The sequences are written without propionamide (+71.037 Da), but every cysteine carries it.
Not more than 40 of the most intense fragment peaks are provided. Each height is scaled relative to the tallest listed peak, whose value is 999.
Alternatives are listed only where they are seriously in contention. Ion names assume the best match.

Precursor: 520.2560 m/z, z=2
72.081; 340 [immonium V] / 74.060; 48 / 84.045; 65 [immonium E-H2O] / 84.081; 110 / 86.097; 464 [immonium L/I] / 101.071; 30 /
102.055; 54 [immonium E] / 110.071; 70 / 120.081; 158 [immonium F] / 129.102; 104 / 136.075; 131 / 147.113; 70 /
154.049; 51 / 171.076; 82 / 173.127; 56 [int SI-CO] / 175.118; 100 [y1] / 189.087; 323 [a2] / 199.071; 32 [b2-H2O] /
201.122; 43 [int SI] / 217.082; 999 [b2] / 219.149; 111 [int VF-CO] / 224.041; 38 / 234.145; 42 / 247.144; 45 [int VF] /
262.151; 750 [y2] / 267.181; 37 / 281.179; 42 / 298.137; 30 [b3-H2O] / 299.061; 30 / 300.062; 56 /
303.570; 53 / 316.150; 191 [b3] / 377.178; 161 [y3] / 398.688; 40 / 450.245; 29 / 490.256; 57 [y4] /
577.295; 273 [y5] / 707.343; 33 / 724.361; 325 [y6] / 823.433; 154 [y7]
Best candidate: SEVFSIN(deam)SR, probability 99%
PTMs: deamidation on N7; Chemical formula: C44H70N12O17; Share of listed intensity explained: 81%; Cleavages seen: 7 of 8; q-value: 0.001; Source protein: Cubilin (CUBN, F1MKV7); Position in protein: 3374-3382; Precursor neutral mass: 1038.497 Da; Order not fixed by the main ion series: S1-E2

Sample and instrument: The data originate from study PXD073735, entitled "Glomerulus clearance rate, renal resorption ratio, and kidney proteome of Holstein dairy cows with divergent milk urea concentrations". Species of origin: Bos taurus. Conditions of this sample: strain: German Holstein; material: kidney cortex and medulla; medium: total mixed ration, 15% crude protein. Protease for the digest: trypsin. Spectra were acquired on Q Exactive HF.